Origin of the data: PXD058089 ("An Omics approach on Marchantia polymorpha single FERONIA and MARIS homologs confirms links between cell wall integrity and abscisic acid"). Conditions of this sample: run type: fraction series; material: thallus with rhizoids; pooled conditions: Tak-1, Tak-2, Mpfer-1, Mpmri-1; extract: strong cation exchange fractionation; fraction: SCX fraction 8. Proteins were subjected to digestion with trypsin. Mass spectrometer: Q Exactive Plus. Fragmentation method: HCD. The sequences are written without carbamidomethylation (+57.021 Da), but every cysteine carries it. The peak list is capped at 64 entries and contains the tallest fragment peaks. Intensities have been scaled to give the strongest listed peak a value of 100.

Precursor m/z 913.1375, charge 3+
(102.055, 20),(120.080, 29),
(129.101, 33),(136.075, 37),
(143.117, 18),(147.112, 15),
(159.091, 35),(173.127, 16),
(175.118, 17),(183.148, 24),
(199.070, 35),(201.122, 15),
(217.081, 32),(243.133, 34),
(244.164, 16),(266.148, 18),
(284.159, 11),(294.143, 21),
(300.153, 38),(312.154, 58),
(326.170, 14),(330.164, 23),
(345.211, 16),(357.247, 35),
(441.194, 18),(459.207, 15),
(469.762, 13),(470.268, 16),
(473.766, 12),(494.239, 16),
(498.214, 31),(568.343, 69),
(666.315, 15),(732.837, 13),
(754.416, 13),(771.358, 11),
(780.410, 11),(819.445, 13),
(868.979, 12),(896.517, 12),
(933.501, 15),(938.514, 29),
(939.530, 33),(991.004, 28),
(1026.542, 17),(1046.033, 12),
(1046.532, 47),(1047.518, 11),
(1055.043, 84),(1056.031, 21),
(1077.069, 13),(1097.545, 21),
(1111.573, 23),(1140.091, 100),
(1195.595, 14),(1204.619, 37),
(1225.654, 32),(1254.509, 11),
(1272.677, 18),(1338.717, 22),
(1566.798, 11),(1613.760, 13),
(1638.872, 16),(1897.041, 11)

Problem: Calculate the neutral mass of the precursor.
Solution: Applying (m/z − 1.00728) × 3 yields 2736.391 Da.

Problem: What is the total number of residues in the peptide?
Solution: Number of residues: 24.

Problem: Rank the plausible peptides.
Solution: ESLEGIQDEVAEVIKDDLWPNPLK
Assignment confidence: confident

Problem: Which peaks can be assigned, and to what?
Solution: 102.055 (a1) | 129.101 (y1-H2O) | 147.112 (y1) | 159.091 (immonium W) | 173.127 (internal-SL-CO) | 199.070 (b2-H2O) | 201.122 (internal-SL) | 217.081 (b2) | 243.133 (internal-LE) | 300.153 (internal-LEG) | 312.154 (b3-H2O) | 330.164 (b3) | 357.247 (y3) | 441.194 (b4-H2O) | 459.207 (b4) | 498.214 (b5-H2O) | 568.343 (y5) | 754.416 (y6) | 819.445 (y14++) | 868.979 (y15++) | 933.501 (y16++) | 991.004 (y17++) | 1046.033 (y18-H2O++) | 1046.532 (y18-NH3++) | 1055.043 (y18++) | 1097.545 (y9) | 1111.573 (y19++) | 1140.091 (y20++) | 1195.595 (y21-H2O++) | 1204.619 (y21++) | 1225.654 (y10) | 1338.717 (y11)

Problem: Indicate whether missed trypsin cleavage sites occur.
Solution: The enzyme failed to cut after K15, giving a count of 1.

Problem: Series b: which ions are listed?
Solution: b2, b3 and b4.

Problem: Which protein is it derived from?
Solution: Uncharacterized protein (AXG93_868s1450, A0A176VL63), residues 191 to 214.

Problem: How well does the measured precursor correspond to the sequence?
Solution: The expected m/z is 913.1359, making the error +1.8 ppm.